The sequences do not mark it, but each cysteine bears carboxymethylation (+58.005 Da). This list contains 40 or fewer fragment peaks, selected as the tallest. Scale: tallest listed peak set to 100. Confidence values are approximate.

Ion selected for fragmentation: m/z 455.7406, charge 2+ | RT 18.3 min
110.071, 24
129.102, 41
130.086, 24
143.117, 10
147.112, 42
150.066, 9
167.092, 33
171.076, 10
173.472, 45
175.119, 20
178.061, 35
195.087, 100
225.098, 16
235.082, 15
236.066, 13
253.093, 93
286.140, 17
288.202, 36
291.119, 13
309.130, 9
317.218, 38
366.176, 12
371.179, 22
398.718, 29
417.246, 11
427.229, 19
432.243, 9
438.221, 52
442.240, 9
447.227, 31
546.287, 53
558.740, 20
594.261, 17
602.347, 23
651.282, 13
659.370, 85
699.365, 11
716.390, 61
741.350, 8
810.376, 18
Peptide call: GHNGLDGLK
Certainty: secure, 99%
Other candidates: none in contention
Modified residues: none; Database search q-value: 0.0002; Species: Sus scrofa; Precursor neutral mass: 909.467 Da; Stretches of unproven order: G4-L5
Identified fragments: y1 at 147.112; y3 at 317.218; y4 at 432.243; y6 at 602.347; y7 at 716.390; y8^2 at 427.229; b2 at 195.087; b3 at 309.130; b6 at 594.261; b7 at 651.282; y1-H2O at 129.102; y1-NH3 at 130.086; y7-NH3 at 699.365; b3-H2O at 291.119; a2 at 167.092; precursor-NH3^2 at 447.227; internal GLD at 286.140; imm. H at 110.071
Probable co-eluting peptide: DHIEEIR [z=2] - y1 at 175.119; b2 at 253.093; y2 at 288.202; b3 at 366.176; y3 at 417.246; y4 at 546.287; y5 at 659.370

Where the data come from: Sample organism: Sus scrofa. Conditions of this sample: material: small intestinal submucosa; treatment: decellularized (commercial). Enzyme used for proteolysis: trypsin. These spectra were measured on Orbitrap Fusion.